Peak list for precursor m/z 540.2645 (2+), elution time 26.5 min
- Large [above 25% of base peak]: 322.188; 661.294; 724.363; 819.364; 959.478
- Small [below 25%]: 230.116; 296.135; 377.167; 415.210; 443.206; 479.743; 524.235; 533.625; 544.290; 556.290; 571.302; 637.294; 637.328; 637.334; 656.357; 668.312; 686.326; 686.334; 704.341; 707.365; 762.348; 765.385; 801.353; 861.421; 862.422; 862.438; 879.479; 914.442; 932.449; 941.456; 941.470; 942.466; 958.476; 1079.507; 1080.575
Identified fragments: 377.167 [y3]; 524.235 [y4]; 661.294 [y5]; 762.348 [y6]; 819.364 [y7]; 932.449 [y8]; 556.290 [b5]; 801.353 [y7-H2O]; 914.442 [y8-H2O]; 296.135 [int GTH]; 443.206 [int GTHF]
Best match: FIGTHFKDD 0.99
PTMs: none; Calculated monoisotopic mass: 1078.5084 Da; Precursor error: +5.6 ppm; Share of listed intensity explained: 29%; Cleavages seen: 6 of 8; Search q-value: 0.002; Protein: Chaperone protein DnaK (dnaK, A0A3M7LBM4); Residues: 72-80; Protein's organism: Chryseobacterium nematophagum; Measured neutral mass: 1078.514 Da; Specificity: one end was not made by the enzyme; Order not fixed by the main ion series: K7-D9

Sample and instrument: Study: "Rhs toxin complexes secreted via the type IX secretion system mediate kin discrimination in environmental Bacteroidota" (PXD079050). Sample species: Chryseobacterium nematophagum. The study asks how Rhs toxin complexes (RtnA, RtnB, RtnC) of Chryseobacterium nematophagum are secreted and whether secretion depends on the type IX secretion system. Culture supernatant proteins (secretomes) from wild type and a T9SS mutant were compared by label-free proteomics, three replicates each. Sample details: material: culture supernatant (secreted proteins); time: overnight culture; extract: TCA precipitation. Protease: trypsin. The mass spectrometer was timsTOF HT.